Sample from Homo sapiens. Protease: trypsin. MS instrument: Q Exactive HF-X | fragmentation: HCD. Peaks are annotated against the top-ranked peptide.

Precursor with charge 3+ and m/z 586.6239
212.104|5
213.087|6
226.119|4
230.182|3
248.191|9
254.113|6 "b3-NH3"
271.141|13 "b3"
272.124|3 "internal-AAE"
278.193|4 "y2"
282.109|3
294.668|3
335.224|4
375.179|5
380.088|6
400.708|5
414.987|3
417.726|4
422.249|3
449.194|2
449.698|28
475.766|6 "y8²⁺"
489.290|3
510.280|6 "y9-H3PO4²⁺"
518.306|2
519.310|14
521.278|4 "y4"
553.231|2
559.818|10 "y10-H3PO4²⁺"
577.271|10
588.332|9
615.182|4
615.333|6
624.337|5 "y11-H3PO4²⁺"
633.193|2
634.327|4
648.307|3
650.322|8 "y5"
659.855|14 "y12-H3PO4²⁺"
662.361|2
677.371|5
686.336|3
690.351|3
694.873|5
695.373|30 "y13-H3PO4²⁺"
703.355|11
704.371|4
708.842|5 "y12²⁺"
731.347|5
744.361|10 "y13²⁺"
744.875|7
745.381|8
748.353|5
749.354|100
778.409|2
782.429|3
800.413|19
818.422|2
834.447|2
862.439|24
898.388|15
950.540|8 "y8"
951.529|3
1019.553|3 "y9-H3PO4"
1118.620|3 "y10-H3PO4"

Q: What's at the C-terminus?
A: R = arginine.

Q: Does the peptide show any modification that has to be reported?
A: The answer is yes: phosphorylation on S8, a SILAC label on K11 and a heavy SILAC label on R16.

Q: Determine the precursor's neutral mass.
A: The neutral mass is 1756.850 Da, from (m/z − 1.00728) × 3.

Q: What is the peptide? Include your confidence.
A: NGVAAEVS(ph)PAK(+4)EENPR(+6) [high]